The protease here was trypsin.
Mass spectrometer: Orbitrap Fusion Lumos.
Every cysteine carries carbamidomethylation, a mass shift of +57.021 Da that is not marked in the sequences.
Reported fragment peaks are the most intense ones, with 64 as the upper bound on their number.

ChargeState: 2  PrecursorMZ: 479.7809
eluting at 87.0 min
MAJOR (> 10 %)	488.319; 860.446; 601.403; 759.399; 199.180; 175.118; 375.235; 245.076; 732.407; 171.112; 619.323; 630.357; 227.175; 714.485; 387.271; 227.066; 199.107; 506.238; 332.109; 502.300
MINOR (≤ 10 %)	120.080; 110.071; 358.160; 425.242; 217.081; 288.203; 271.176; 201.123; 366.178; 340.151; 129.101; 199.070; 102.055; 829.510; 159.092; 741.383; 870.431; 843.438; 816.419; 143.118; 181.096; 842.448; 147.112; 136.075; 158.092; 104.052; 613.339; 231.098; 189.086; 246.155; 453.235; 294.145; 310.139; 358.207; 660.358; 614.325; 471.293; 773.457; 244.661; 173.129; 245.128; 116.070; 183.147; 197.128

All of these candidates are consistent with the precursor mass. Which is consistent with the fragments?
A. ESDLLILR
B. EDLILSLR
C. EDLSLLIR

Candidate B. b and y ions matched to peaks: 5 for A, 10 for B and 7 for C.

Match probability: 0.99
Assigned peaks:
| m/z | ion |
|---|---|
| 175.118 | y1 |
| 288.203 | y2 |
| 375.235 | y3 |
| 488.319 | y4 |
| 244.661 | y4++ |
| 601.403 | y5 |
| 714.485 | y6 |
| 829.510 | y7 |
| 245.076 | b2 |
| 358.160 | b3 |
| 158.092 | y1-NH3 |
| 271.176 | y2-NH3 |
| 358.207 | y3-NH3 |
| 471.293 | y4-NH3 |
| 227.066 | b2-H2O |
| 340.151 | b3-H2O |
| 453.235 | b4-H2O |
| 102.055 | a1 |
| 217.081 | a2 |
| 173.129 | int(LS-CO) |
| 199.180 | int(LI-CO) |
| 201.123 | int(LS) |
| 227.175 | int(LI) |